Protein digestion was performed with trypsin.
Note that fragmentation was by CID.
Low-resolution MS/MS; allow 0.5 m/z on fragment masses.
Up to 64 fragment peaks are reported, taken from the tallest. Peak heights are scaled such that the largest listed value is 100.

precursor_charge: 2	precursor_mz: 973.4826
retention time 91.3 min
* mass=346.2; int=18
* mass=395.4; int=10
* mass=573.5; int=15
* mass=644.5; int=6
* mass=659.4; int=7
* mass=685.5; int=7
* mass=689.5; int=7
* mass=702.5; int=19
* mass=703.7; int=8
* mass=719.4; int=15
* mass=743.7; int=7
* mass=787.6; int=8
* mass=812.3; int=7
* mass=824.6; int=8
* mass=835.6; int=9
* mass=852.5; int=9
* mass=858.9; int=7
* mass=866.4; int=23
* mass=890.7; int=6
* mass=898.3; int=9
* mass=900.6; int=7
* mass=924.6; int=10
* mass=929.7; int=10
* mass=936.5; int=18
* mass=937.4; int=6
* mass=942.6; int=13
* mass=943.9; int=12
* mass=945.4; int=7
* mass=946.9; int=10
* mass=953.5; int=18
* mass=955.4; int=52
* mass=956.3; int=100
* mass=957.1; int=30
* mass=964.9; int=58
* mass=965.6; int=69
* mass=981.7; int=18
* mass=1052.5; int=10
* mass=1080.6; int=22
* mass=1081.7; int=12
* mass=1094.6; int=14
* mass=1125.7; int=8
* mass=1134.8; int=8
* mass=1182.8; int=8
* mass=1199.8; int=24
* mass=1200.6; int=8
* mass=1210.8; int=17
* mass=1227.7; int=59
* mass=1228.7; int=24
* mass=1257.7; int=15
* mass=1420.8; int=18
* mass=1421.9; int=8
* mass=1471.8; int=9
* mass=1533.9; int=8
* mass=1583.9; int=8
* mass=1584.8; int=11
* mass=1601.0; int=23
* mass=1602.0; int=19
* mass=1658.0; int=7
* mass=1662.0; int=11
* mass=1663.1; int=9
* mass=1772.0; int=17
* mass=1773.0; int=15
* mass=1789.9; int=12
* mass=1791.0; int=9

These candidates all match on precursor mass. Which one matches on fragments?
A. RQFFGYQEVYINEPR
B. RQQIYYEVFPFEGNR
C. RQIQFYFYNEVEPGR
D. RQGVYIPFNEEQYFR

Option B.

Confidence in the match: confident
Identified fragments: 346.2: y3, 395.4: b3-H2O, 689.5: b5, 719.4: y6, 824.6: a6, 852.5: b6, 866.4: y7, 964.9: prec-H2O^2+, 965.6: y8, 981.7: b7, 1080.6: b8, 1081.7: b8 isotope, 1094.6: y9, 1210.8: b9-NH3, 1227.7: b9, 1228.7: b9 isotope, 1257.7: y10, 1420.8: y11, 1421.9: y11 isotope, 1471.8: b11, 1533.9: y12, 1583.9: b12-NH3, 1601.0: b12, 1602.0: b12 isotope, 1658.0: b13, 1662.0: y13, 1663.1: y13 isotope, 1772.0: b14, 1773.0: b14 isotope, 1789.9: y14, 1791.0: y14 isotope